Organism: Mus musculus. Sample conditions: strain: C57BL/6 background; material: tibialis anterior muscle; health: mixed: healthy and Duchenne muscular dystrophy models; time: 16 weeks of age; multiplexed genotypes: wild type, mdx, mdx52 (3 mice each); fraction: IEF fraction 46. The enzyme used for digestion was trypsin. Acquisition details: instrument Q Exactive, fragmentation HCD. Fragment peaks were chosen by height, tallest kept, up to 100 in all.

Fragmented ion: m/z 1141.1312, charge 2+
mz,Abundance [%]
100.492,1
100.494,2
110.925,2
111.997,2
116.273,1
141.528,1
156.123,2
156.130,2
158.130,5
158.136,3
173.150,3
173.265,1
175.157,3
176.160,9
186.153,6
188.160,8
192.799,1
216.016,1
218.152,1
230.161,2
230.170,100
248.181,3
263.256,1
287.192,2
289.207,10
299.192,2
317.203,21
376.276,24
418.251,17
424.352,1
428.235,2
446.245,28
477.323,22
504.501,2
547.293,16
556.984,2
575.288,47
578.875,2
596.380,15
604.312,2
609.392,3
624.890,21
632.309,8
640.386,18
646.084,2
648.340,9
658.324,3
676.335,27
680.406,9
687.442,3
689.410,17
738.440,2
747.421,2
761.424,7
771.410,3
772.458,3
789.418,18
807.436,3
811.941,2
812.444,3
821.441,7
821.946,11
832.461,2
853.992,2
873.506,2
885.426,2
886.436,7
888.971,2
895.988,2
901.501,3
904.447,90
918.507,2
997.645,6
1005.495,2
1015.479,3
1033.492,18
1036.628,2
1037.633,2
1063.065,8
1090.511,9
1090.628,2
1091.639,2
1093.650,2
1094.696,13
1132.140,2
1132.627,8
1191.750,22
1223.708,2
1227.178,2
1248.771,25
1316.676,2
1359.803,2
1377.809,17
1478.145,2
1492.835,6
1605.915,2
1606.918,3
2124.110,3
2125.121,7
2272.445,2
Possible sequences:
#1 [+229.1629]-SEETLDEGPPK[+229.1629]YTK[+229.1629]	0.99
Precursor mass error: +0.9 ppm; Matched intensity: 80%; Bonds covered: 13 of 13; Source protein: Peptidyl-prolyl cis-trans isomerase FKBP3 (Fkbp3, Q62446); Residues: 100-113; Taxon: Mus musculus; Observed mass: 2280.248 Da
Peak assignments:
m/z 376.28: y1 +K[+229.1629]
m/z 477.32: y2 +T
m/z 640.39: y3 +Y
m/z 997.65: y4 +K[+229.1629]
m/z 1094.70: y5 +P
m/z 1191.75: y6 +P
m/z 1248.77: y7 +G
m/z 624.89: y7^2+
m/z 1377.81: y8 +E
m/z 689.41: y8^2+
m/z 1492.84: y9 +D
m/z 1605.92: y10 +L
m/z 853.99: y11^2+ +T
m/z 918.51: y12^2+ +E
m/z 317.20: b1 +[+229.1629]-S
m/z 446.25: b2 +E
m/z 575.29: b3 +E
m/z 676.34: b4 +T
m/z 789.42: b5 +L
m/z 904.45: b6 +D
m/z 1033.49: b7 +E
m/z 1090.51: b8 +G
m/z 821.44: b11^2+ +PPK[+229.1629]
m/z 1359.80: y8-18
m/z 680.41: y8-18^2+
m/z 428.24: b2-18
m/z 658.32: b4-18
m/z 771.41: b5-18
m/z 886.44: b6-18
m/z 1015.48: b7-18
m/z 289.21: a1
m/z 418.25: a2
m/z 547.29: a3
m/z 648.34: a4
m/z 761.42: a5
m/z 1005.50: a7
m/z 1132.63: p-17^2+
m/z 609.39: GPPK[+229.1629] internal
m/z 230.17: intact tag
m/z 821.95: b11^2+ isotope
m/z 1606.92: y10 isotope